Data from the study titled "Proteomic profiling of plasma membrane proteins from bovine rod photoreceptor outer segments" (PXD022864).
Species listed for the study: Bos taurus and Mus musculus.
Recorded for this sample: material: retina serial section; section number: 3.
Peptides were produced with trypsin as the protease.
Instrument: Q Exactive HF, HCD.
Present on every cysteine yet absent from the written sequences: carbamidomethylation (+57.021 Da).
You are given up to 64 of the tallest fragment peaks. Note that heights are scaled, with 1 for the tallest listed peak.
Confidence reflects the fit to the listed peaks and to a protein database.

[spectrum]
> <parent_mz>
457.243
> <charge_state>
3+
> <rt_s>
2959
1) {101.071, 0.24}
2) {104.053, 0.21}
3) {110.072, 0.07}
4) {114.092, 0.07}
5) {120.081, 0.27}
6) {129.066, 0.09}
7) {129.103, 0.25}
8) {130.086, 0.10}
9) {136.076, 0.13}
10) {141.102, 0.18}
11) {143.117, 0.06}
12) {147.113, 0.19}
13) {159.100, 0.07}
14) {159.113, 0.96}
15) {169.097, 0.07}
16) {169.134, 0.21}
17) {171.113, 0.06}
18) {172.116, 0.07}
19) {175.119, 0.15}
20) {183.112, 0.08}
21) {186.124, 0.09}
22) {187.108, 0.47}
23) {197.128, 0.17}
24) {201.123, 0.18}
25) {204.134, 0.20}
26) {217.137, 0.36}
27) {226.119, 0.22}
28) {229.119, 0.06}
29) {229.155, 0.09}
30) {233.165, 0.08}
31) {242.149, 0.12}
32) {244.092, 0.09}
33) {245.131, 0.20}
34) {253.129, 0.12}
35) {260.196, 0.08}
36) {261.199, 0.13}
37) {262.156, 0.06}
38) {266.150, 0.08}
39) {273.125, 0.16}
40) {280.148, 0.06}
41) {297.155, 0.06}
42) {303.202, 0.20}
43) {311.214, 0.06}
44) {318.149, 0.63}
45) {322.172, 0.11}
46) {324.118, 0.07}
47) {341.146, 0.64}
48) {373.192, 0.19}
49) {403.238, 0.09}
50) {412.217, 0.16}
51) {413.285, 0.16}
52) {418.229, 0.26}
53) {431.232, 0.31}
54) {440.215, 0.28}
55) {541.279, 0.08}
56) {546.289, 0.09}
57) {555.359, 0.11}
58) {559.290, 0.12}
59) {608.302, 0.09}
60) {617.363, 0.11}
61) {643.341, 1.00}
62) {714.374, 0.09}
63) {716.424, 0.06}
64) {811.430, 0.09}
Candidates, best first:
1) SVMLQPAPQDVGK [99%]
Molecular formula: C59H100N16O19S | Cleavages seen: 11 of 12 | Neutral mass: 1368.707 Da | Specificity: one end was not made by the enzyme
Fragment annotation:
643.341 → y6
159.113 → a2
341.146 → PQD internal
318.149 → b3
187.108 → b2
217.137 → ML-CO internal
431.232 → b4
440.215 → PQDV internal
418.229 → y4
129.103 → y1-H2O
101.071 → imm Q
226.119 → QP internal
104.053 → imm M
303.202 → y3
204.134 → y2
245.131 → ML internal
147.113 → y1
373.192 → MLQ internal
559.290 → b5
242.149 → LQ internal
322.172 → y6^2
130.086 → y1-NH3
811.430 → y8
546.289 → y5
186.124 → y2-H2O
244.092 → QD internal
608.302 → PAPQDV internal
403.238 → a4
714.374 → y7
541.279 → b5-H2O
266.150 → PAP internal
169.097 → b2-H2O
297.155 → QPA internal